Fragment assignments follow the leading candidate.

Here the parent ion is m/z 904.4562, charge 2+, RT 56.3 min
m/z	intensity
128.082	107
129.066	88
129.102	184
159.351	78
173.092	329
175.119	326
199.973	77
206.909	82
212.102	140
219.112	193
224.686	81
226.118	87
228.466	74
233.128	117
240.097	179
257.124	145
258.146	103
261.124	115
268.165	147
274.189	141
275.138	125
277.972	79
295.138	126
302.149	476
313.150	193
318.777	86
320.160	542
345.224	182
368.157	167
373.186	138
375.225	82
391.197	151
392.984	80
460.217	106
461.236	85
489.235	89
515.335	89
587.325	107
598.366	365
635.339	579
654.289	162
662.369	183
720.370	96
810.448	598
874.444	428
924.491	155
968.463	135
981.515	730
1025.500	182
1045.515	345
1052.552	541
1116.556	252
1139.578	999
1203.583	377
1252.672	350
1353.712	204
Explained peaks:
y12-CH4SO+	1139.58
y10-CH4SO+	981.52
y8-CH4SO+	810.45
b3+	320.16
y11-CH4SO+	1052.55
b3-H2O+	302.15
y8+	874.44
y12+	1203.58
y6-CH4SO+	598.37
y13-CH4SO+	1252.67
y10+	1045.52
b2+	173.09
y1+	175.12
y11+	1116.56
y14-CH4SO+	1353.71
y6+	662.37
y3+	345.22
y9-CH4SO+	924.49
b4+	391.20
y2+	274.19
b4-H2O+	373.19
b6-H2O+	587.33
y5+	515.34
Rank 1: TAFATLSAGNPDM[+15.9949]AVAVR
Match confidence: confident, 99%
Modifications: oxidation on M13; Chemical formula: C77H126N22O26S; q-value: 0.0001; Measured neutral mass: 1806.898 Da; Order not fixed by the main ion series: T1-A2, T5-L6, G9-N10, P11-D12, A14-V15

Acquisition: Enzymatic digestion was performed using trypsin. Instrument used: Q Exactive. Fragmentation used: HCD.